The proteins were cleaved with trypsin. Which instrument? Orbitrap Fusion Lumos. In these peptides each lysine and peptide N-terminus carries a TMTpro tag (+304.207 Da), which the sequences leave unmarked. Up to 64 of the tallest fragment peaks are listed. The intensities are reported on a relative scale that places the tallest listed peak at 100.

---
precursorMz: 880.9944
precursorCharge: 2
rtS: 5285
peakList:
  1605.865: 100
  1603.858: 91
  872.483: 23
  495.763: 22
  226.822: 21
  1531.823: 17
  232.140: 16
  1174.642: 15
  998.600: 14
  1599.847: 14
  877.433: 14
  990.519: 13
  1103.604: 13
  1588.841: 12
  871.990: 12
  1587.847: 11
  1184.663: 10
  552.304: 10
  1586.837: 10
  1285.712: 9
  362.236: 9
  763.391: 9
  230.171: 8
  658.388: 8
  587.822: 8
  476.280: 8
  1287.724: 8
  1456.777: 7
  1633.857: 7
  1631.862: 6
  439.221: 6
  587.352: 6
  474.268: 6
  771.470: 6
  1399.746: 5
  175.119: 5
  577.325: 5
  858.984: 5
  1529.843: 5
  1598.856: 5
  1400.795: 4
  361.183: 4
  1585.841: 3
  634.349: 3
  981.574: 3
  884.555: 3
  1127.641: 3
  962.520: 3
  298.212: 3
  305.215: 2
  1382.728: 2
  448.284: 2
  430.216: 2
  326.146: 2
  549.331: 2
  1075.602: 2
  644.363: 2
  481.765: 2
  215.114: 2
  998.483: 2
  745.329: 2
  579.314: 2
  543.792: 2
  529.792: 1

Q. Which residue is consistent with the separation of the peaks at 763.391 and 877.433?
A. With a residue mass of 114.043, asparagine (N) matches the gap of 114.042.

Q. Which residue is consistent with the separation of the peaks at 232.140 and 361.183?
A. Peak-to-peak difference 129.043; matches glutamate (E), residue mass 129.043.

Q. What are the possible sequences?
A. GNTGENLLALLEGR
Estimated confidence: 0.99

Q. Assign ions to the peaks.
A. 872.483 is precursor-NH3²⁺; 232.140 is y2; 1174.642 is b9; 998.600 is y9; 877.433 is b6; 990.519 is b7; 1103.604 is b8; 871.990 is precursor-H2O²⁺; 1184.663 is y11; 1285.712 is y12; 362.236 is b1; 763.391 is b5; 658.388 is y6; 476.280 is b2; 1287.724 is b10; 587.352 is y5; 474.268 is y4; 771.470 is y7; 1399.746 is y13; 175.119 is y1; 577.325 is b3; 1529.843 is b12; 1400.795 is b11; 361.183 is y3; 634.349 is b4; 981.574 is y9-NH3; 884.555 is y8; 1127.641 is y10; 962.520 is a7; 298.212 is int. LLA; 305.215 is tag ion; 1382.728 is y13-NH3; 448.284 is a2; 549.331 is a3; 1075.602 is a8; 215.114 is y2-NH3

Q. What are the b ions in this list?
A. b1, b2, b3, b4, b5, b6, b7, b8, b9, b10, b11 and b12.

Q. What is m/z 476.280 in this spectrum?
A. At m/z 476.280: b2, corresponding to the first 2 residues (GN), charge 1+.

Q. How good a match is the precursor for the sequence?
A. With a calculated m/z of 880.9949, the error comes to -0.6 ppm.